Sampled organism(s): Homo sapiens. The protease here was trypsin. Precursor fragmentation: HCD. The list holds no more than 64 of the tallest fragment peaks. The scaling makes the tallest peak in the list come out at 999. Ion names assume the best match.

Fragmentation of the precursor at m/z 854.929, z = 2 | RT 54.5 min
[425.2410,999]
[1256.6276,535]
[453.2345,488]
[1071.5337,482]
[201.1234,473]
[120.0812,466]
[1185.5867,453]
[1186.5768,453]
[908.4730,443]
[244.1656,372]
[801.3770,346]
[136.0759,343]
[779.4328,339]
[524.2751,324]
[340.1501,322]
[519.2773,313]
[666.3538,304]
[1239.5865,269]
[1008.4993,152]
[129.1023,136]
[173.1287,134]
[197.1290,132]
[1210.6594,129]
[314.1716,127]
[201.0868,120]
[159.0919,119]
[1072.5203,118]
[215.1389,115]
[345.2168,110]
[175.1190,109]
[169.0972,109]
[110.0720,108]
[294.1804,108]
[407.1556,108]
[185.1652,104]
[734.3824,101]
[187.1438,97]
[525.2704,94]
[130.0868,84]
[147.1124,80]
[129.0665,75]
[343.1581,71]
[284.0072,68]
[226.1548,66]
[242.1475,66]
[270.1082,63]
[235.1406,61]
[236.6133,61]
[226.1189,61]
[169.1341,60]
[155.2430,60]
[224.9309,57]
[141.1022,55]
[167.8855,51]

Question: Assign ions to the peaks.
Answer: 425.2410 (a_4), 1256.6276 (y_11), 453.2345 (b_4), 1071.5337 (y_9), 120.0812 (imm(F)), 1185.5867 (y_10), 908.4730 (y_8), 244.1656 (y_2), 801.3770 (b_7), 136.0759 (imm(Y)), 779.4328 (y_7), 524.2751 (b_5), 340.1501 (b_3), 519.2773 (y_5), 666.3538 (y_6), 1239.5865 (y_11-NH3), 129.1023 (y_1-H2O), 197.1290 (a_2), 345.2168 (y_3), 407.1556 (int NYE), 130.0868 (y_1-NH3), 147.1124 (y_1), 226.1548 (y_2-H2O)

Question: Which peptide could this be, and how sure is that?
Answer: [-17.0265]-QLDIANYELFSSTPK
Chance of being right: 99%

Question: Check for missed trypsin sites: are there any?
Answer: No missed cleavages.

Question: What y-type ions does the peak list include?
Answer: y1, y2, y3, y5, y6, y7, y8, y9, y10 and y11.

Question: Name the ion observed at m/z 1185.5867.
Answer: The m/z 1185.5867 peak is y_10, meaning the last 10 residues (NYELFSSTPK), charge 1+.

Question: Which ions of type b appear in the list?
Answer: b3, b4, b5 and b7.